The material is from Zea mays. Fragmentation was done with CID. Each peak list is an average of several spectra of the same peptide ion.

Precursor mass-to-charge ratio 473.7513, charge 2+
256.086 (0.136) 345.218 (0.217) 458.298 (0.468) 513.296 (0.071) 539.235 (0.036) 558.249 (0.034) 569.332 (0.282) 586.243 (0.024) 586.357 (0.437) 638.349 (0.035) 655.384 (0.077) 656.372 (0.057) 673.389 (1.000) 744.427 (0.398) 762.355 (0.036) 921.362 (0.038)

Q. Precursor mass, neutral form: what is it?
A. Using (m/z − 1.00728) × 2, the mass is 945.488 Da.

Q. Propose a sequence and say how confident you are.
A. DSASQLIGR (confident)

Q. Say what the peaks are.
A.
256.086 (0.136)[b3-H2O] 345.218 (0.217)[y3] 458.298 (0.468)[y4] 513.296 (0.071)[unknown] 539.235 (0.036)[unknown] 558.249 (0.034)[unknown] 569.332 (0.282)[y5-NH3] 586.243 (0.024)[unknown] 586.357 (0.437)[y5] 638.349 (0.035)[unknown] 655.384 (0.077)[y6-H2O] 656.372 (0.057)[y6-NH3] 673.389 (1.000)[y6] 744.427 (0.398)[y7] 762.355 (0.036)[unknown] 921.362 (0.038)[unknown]

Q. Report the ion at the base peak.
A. Peak at m/z 673.389, assigned y6: the last 6 residues (SQLIGR), charge 1+.